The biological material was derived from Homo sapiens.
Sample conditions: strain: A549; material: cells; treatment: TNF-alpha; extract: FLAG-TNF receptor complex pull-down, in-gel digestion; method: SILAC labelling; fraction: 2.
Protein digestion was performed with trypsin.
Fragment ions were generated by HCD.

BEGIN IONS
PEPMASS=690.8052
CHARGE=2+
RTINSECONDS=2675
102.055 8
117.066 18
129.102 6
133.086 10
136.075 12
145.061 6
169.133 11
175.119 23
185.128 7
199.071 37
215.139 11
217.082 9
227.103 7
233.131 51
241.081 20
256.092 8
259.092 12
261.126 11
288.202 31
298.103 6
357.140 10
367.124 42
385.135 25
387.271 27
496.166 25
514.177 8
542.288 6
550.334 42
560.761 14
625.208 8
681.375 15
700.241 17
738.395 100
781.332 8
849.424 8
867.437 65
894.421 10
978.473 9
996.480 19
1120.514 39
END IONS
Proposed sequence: [-17.0265]-QEGSEEGMYVLR (99%)
Chemical formula: C58H89N15O22S; Calculated mass: 1379.6027 Da; Cleavages seen: 10 of 11; Protein: Tyrosine-protein kinase JAK1 (JAK1, P23458); Residues: 455-466; Observed mass: 1379.596 Da; Order not fixed by the main ion series: Q1-E2
Peak labels: 175.119 -> y1 | 288.202 -> y2 | 387.271 -> y3 | 550.334 -> y4 | 681.375 -> y5 | 738.395 -> y6 | 867.437 -> y7 | 996.480 -> y8 | 241.081 -> b2 | 298.103 -> b3 | 385.135 -> b4 | 514.177 -> b5 | 700.241 -> b7 | 849.424 -> y7-18 | 978.473 -> y8-18 | 367.124 -> b4-18 | 496.166 -> b5-18 | 625.208 -> b6-18 | 357.140 -> a4 | 117.066 -> int. GS-28 | 145.061 -> int. GS | 199.071 -> int. SE-18 | 217.082 -> int. SE | 259.092 -> int. EE | 102.055 -> imm(E) | 136.075 -> imm(Y)